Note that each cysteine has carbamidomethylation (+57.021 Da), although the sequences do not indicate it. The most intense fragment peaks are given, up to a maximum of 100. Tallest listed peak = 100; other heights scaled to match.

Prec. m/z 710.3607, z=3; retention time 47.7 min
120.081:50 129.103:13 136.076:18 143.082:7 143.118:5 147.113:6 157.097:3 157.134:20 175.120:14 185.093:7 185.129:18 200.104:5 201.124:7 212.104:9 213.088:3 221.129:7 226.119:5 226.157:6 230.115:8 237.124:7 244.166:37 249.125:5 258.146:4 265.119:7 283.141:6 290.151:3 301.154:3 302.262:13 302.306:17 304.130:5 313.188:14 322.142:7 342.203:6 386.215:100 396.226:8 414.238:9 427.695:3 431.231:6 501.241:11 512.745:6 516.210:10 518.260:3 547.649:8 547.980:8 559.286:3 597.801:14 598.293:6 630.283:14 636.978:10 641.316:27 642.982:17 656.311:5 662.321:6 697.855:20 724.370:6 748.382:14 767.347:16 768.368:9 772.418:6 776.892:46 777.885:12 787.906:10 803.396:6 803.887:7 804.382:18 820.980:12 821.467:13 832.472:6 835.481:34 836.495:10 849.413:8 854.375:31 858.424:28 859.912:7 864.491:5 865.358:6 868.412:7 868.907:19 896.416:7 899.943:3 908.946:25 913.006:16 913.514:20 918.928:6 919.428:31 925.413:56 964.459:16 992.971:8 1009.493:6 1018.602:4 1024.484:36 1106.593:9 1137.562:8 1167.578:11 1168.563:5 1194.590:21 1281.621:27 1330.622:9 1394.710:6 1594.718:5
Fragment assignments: 175.12 y1 | 386.22 y3 | 501.24 y4 | 630.28 y5 | 767.35 y6 | 854.38 y7 | 427.70 y7^2 | 925.41 y8 | 1024.48 y9 | 512.75 y9^2 | 1137.56 y10 | 1194.59 y11 | 597.80 y11^2 | 1281.62 y12 | 641.32 y12^2 | 1394.71 y13 | 697.86 y13^2 | 748.38 y14^2 | 776.89 y15^2 | 858.42 y16^2 | 908.95 y17^2 | 185.13 b2 | 313.19 b3 | 414.24 b4 | 768.37 y15-NH3^2 | 849.41 y16-H2O^2 | 899.94 y17-H2O^2 | 964.46 y18-NH3^2 | 396.23 b4-H2O | 559.29 b5-H2O | 157.13 a2 | 185.09 internal DP-CO | 200.10 internal AQ | 201.12 internal LS | 212.10 internal PN | 213.09 internal DP | 230.12 internal QT | 237.12 internal TY-CO | 258.15 internal LSG | 265.12 internal TY | 283.14 internal AQT-H2O | 301.15 internal AQT | 304.13 internal TYG-H2O | 322.14 internal TYG | 136.08 imm(Y)
Candidate sequences:
* LAQTYGTLSGLVASHEDPNR (prob. 99%)
Modified residues: none
Formula: C91H145N27O32
Mass error: +2.5 ppm
Precursor neutral mass: 2128.060 Da
Order taken from the database: L1-A2, P18-N19

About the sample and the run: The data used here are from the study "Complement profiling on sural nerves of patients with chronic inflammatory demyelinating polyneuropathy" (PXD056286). Sample from Homo sapiens. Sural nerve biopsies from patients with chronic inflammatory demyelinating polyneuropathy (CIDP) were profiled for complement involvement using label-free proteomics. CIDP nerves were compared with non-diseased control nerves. The sample: material: sural nerve. The digest was prepared with trypsin. Precursors were fragmented using HCD; instrument: Q Exactive HF.